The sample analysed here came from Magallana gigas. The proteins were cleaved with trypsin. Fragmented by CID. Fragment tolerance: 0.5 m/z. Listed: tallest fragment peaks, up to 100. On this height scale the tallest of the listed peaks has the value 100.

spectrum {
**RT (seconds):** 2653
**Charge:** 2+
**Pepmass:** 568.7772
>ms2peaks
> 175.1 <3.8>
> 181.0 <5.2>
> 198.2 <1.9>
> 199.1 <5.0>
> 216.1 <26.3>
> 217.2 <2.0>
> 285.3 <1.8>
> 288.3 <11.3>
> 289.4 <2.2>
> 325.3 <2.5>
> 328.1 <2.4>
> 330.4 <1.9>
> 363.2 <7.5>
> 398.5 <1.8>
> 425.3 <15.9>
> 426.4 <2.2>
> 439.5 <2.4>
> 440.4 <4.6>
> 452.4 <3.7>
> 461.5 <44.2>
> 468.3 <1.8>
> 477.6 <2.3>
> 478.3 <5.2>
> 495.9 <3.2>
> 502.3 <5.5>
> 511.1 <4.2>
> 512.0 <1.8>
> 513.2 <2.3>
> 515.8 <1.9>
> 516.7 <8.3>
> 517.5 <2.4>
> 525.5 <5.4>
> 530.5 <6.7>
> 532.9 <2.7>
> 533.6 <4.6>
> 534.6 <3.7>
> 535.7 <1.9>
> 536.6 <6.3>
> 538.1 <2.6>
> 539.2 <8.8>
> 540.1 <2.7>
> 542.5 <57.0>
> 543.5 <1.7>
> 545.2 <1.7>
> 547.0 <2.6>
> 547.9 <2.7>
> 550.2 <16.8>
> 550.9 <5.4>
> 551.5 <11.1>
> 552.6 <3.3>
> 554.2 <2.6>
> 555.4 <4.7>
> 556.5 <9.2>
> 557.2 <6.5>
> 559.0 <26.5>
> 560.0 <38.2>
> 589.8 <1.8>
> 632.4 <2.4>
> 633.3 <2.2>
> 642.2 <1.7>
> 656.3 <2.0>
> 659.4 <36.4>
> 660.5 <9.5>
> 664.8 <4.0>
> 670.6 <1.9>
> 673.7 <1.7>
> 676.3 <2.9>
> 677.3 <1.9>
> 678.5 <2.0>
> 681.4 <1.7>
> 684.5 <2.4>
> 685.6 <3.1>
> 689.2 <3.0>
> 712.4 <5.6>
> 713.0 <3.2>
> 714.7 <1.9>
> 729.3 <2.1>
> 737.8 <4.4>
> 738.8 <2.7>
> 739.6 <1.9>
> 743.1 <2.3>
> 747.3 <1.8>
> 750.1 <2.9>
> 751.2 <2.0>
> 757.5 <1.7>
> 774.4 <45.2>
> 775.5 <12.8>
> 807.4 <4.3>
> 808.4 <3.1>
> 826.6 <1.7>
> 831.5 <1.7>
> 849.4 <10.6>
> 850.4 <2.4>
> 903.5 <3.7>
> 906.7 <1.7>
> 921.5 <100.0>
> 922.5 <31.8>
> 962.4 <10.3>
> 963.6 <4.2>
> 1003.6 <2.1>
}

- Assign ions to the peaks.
  175.1 y1, 199.1 b2-NH3, 216.1 b2, 288.3 y2, 363.2 b3, 425.3 y3, 426.4 y3 M+1, 461.5 y7++, 478.3 b4, 555.4 y4-NH3, 560.0 parent-H2O++, 659.4 y5, 660.5 y5 M+1, 712.4 b6, 774.4 y6, 775.5 y6 M+1, 849.4 b7, 850.4 b7 M+1, 903.5 y7-H2O, 921.5 y7, 922.5 y7 M+1, 962.4 b8, 963.6 b8 M+1

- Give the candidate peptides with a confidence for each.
  1) SQFDSFHLR (confidence 99%)

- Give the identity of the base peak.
  For m/z 921.5, the assignment is y7: the last 7 residues (FDSFHLR), charge 1+.